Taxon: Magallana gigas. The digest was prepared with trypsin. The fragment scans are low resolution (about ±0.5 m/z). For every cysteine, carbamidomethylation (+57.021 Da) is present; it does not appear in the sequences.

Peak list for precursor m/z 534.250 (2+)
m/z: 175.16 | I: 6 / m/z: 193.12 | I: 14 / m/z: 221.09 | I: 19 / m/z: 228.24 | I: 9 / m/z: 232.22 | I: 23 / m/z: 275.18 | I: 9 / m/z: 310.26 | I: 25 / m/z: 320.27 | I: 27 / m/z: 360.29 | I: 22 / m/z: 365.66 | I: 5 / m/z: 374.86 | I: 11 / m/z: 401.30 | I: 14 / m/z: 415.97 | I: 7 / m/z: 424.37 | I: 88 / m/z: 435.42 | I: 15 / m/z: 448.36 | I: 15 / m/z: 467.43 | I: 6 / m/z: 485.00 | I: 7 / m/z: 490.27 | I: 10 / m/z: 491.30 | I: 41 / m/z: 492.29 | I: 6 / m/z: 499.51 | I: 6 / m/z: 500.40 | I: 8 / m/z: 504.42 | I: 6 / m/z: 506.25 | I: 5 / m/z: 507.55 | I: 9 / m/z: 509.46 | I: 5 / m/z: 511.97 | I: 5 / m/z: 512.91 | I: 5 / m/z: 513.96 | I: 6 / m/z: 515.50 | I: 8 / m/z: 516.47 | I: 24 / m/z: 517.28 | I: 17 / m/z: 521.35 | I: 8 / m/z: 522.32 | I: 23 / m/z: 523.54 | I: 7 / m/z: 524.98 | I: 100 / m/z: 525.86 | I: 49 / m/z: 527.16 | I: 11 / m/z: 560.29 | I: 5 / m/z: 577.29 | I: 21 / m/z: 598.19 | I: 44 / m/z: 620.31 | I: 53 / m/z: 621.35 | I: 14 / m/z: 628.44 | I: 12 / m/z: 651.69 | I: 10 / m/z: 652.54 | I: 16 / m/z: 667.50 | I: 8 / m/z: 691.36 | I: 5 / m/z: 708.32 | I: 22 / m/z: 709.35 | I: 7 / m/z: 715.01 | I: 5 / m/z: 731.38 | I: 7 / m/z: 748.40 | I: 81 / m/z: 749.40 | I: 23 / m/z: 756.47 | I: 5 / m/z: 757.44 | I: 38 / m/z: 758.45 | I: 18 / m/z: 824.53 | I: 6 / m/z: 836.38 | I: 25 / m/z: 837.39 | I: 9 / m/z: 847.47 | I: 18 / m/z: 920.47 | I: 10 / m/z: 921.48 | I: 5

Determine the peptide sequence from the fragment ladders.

In neutral form, the 2+ precursor at m/z 534.250 has a mass of 1066.485 Da.

y series, read from the C-terminus, starting from water plus a proton (19.018):
y1 175.16: +156.14 = R
y2 232.22: +57.06 = G
y3 360.29: +128.07 = K/Q
y4 491.30: +131.01 = M
y5 620.31: +129.01 = E
y6 748.40: +128.09 = K/Q
y7 847.47: +99.07 = V
Mass difference, last y ion to MH+: 220.02 = a gap consistent with G + Y

Starting from a proton (1.007), the b series reads from the N-terminus:
b2 221.09: +220.08 = a gap consistent with G + Y
b3 320.27: +99.18 = V
b4 448.36: +128.09 = K/Q
b5 577.29: +128.93 = E
b6 708.32: +131.03 = M
b7 836.38: +128.06 = K/Q
MH+ minus water minus the last b ion: 213.10 = a gap consistent with G + R, or N + V

Combined: [gap 220.08]V(K/Q)EM(K/Q)GR. These steps give only the mass of each gap.

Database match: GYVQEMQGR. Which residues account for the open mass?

- GY: calculated 220.085, observed 220.08
The peptide's calculated mass is 1066.487 Da.

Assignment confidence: 0.99
Ions assigned: 175.16: y1 | 193.12: a2 | 221.09: b2 | 232.22: y2 | 320.27: b3 | 360.29: y3 | 374.86: y6²⁺ | 424.37: y7²⁺ | 448.36: b4 | 491.30: y4 | 492.29: y4 13C | 524.98: precursor-H2O²⁺ | 560.29: b5-NH3 | 577.29: b5 | 620.31: y5 | 621.35: y5 13C | 691.36: b6-NH3 | 708.32: b6 | 709.35: b6 13C | 731.38: y6-NH3 | 748.40: y6 | 749.40: y6 13C | 836.38: b7 | 837.39: b7 13C | 847.47: y7